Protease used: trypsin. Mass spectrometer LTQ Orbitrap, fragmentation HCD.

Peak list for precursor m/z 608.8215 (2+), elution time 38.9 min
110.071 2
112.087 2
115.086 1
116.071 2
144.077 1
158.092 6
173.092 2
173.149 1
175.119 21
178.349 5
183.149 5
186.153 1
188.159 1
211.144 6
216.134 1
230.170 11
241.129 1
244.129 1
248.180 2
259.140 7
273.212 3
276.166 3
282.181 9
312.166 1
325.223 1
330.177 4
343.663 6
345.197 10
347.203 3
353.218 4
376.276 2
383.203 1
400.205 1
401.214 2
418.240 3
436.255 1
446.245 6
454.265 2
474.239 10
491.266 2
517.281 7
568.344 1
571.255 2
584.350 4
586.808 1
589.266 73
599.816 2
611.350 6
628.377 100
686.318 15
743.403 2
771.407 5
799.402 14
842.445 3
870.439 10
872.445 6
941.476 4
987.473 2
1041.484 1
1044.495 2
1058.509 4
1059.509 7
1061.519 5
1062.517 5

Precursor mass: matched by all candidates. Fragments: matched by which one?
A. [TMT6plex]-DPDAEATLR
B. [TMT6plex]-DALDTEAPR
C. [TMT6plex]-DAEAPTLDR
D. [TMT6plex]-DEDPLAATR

[TMT6plex]-DEDPLAATR, listed as D. Match counts for b and y ions: 3 for A, 4 for B, 4 for C and 14 for D.

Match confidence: 0.99
Matched peaks: 112.087 is imm R-17; 158.092 is y1-17; 173.092 is AT internal; 175.119 is y1; 183.149 is PL-28 internal; 211.144 is PL internal; 230.170 is cleaved tag; 244.129 is AAT internal; 259.140 is y2-17; 276.166 is y2; 282.181 is PLA internal; 330.177 is y3-17; 345.197 is b1; 347.203 is y3; 353.218 is PLAA internal; 401.214 is y4-17; 418.240 is y4; 446.245 is a2; 454.265 is PLAAT internal; 474.239 is b2; 571.255 is b3-18; 589.266 is b3; 599.816 is precursor-18^2; 611.350 is y6-17; 628.377 is y6; 686.318 is b4; 743.403 is y7; 771.407 is a5; 799.402 is b5; 842.445 is a6; 870.439 is b6; 872.445 is y8; 941.476 is b7